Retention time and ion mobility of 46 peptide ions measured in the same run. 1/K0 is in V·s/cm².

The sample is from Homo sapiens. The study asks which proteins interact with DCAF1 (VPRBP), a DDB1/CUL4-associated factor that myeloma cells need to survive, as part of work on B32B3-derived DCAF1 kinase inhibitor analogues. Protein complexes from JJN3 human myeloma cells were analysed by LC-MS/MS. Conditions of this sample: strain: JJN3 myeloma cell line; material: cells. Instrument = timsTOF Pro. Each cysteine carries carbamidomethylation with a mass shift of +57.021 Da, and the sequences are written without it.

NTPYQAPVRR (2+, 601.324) RT 32.1 min; 1/K0 = 0.885
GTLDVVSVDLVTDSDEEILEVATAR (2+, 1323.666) RT 114.0 min; 1/K0 = 1.368
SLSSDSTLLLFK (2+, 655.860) RT 91.2 min; 1/K0 = 0.964
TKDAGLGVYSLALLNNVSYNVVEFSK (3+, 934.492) RT 110.0 min; 1/K0 = 1.033
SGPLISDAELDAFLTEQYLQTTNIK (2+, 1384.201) RT 112.2 min; 1/K0 = 1.395
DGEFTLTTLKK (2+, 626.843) RT 60.2 min; 1/K0 = 0.911
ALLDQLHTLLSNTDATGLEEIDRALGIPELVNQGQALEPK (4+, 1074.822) RT 118.7 min; 1/K0 = 1.250
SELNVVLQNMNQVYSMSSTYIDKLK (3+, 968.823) RT 112.6 min; 1/K0 = 1.066
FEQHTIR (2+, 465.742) RT 58.9 min; 1/K0 = 0.812
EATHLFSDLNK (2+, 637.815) RT 53.0 min; 1/K0 = 0.922
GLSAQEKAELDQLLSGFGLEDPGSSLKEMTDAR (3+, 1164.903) RT 109.2 min; 1/K0 = 1.189
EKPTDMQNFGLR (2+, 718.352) RT 56.0 min; 1/K0 = 0.960
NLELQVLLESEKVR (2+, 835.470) RT 90.1 min; 1/K0 = 1.131
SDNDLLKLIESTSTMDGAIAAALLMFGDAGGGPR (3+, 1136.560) RT 119.1 min; 1/K0 = 1.331
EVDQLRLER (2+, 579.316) RT 44.2 min; 1/K0 = 0.904
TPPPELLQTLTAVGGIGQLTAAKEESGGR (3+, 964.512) RT 104.7 min; 1/K0 = 1.159
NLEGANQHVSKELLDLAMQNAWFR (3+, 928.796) RT 102.8 min; 1/K0 = 1.027
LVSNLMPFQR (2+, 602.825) RT 78.2 min; 1/K0 = 0.876
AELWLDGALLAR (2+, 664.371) RT 98.5 min; 1/K0 = 0.964
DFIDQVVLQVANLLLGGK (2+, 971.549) RT 119.7 min; 1/K0 = 1.154
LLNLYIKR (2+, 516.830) RT 58.3 min; 1/K0 = 0.875
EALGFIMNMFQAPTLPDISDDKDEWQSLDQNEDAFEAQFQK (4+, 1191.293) RT 115.8 min; 1/K0 = 1.025
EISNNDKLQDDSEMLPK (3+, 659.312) RT 59.2 min; 1/K0 = 0.856
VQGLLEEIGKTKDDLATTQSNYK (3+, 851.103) RT 81.6 min; 1/K0 = 1.000
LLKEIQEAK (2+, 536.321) RT 38.7 min; 1/K0 = 0.876
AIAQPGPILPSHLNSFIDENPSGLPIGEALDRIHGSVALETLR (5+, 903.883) RT 108.0 min; 1/K0 = 1.062
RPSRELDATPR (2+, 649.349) RT 80.7 min; 1/K0 = 0.931
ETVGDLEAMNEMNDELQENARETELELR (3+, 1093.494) RT 101.4 min; 1/K0 = 1.068
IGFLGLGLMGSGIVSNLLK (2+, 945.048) RT 117.3 min; 1/K0 = 1.169
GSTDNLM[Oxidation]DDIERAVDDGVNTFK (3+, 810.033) RT 104.0 min; 1/K0 = 0.893
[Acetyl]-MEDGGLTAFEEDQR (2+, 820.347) RT 91.2 min; 1/K0 = 1.101
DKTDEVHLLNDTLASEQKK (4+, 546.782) RT 59.9 min; 1/K0 = 0.840
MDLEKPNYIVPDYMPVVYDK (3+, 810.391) RT 96.2 min; 1/K0 = 0.928
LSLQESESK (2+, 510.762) RT 37.3 min; 1/K0 = 0.838
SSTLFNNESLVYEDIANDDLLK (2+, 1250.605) RT 107.4 min; 1/K0 = 1.306
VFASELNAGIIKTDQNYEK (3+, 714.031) RT 75.8 min; 1/K0 = 0.983
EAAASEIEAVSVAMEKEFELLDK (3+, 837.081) RT 113.8 min; 1/K0 = 0.968
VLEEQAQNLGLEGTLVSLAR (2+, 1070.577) RT 99.8 min; 1/K0 = 1.203
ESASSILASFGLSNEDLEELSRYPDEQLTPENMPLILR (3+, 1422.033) RT 114.9 min; 1/K0 = 1.213
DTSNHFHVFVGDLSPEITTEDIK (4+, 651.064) RT 91.6 min; 1/K0 = 0.910
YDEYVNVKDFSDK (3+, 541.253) RT 63.6 min; 1/K0 = 0.810
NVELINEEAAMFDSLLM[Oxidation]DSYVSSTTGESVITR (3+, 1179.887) RT 117.6 min; 1/K0 = 1.163
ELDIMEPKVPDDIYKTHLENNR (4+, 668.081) RT 81.0 min; 1/K0 = 0.912
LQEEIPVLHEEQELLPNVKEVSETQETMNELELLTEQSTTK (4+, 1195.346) RT 109.9 min; 1/K0 = 1.107
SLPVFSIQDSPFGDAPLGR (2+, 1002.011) RT 105.3 min; 1/K0 = 1.161
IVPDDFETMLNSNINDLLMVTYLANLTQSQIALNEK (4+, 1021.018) RT 118.9 min; 1/K0 = 1.150